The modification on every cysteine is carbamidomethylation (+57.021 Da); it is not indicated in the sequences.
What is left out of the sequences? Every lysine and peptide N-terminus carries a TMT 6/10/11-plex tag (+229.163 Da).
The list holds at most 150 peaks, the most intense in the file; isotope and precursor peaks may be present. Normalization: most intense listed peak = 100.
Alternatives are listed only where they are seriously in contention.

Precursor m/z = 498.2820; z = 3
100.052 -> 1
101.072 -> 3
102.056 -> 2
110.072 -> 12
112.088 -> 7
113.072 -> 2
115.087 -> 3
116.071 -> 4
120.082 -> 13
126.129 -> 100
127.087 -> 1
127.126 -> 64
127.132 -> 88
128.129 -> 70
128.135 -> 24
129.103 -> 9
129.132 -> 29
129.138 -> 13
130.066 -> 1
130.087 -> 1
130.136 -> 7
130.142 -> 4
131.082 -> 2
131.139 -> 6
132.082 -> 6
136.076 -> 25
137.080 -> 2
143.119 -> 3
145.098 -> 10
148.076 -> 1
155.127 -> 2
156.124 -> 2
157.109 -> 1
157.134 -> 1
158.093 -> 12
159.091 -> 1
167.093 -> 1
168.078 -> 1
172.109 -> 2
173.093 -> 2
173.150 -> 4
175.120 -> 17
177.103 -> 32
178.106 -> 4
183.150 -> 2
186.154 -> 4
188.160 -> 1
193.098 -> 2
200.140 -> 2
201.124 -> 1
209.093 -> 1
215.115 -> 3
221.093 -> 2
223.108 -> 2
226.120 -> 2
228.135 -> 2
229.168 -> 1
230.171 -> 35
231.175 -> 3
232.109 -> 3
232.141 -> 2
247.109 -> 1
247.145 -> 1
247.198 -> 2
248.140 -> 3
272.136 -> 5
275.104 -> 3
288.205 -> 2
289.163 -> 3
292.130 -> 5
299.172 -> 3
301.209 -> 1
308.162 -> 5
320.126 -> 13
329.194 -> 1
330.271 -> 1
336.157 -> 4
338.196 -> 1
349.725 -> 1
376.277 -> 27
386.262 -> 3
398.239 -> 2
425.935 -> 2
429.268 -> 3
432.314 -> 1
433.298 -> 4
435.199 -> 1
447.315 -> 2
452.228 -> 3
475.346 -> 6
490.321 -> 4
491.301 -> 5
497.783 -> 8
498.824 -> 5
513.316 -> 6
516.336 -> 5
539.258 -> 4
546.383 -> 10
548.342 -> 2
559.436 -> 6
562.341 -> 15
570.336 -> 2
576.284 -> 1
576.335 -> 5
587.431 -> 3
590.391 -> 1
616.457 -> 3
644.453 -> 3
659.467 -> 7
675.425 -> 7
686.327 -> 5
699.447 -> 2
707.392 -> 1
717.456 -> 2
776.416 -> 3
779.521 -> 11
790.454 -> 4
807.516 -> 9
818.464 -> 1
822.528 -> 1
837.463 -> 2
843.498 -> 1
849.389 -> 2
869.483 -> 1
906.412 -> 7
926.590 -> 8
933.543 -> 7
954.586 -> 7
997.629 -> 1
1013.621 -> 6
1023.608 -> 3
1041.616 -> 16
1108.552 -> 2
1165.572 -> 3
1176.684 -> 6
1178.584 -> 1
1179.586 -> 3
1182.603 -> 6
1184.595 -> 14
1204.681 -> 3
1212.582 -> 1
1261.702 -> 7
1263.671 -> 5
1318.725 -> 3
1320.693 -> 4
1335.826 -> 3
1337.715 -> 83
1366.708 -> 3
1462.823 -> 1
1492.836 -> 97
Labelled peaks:
175.120: y1 +R
232.141: y2 +G
289.163: y3 +G
452.228: y4 +Y
539.258: y5 +S
686.327: y6 +F
849.389: y7 +Y
906.412: y8 +G
587.431: b1 +K
644.453: b2 +G
807.516: b3 +Y
954.586: b4 +F
1041.616: b5 +S
1204.681: b6 +Y
1261.702: b7 +G
1318.725: b8 +G
157.109: y1-H2O
158.093: y1-NH3
215.115: y2-NH3
272.136: y3-NH3
435.199: y4-NH3
1023.608: b5-H2O
559.436: a1
616.457: a2
779.521: a3
926.590: a4
1013.621: a5
1176.684: a6
1492.836: precursor
112.088: imm. R-NH3
120.082: imm. F
136.076: imm. Y
230.171: whole tag
126.129: reporter ion
127.126: reporter ion
127.132: reporter ion
128.129: reporter ion
128.135: reporter ion
129.132: reporter ion
129.138: reporter ion
130.136: reporter ion
130.142: reporter ion
131.139: reporter ion
137.080: imm. Y M+1
231.175: whole tag M+1
Match: KGYFSYGGR - near certain, 99%
Chemical formula: C64[13C]8H107N15[15N]2O17; Precursor error: +0.1 ppm; Intensity explained: 61%; Bond coverage: 8 of 8; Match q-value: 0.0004; Protein's organism: Cupriavidus necator; Precursor neutral mass: 1491.824 Da; Order taken from the database: none

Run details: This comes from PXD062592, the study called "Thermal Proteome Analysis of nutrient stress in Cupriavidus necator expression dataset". Species sampled: Cupriavidus necator H16. The sample: strain: H16; material: cells. Digestion enzyme: trypsin. The mass spectrometer used for acquisition was Q Exactive. Peaks come from MaxQuant's processed lists, in which most multiply charged fragments are given as 1+.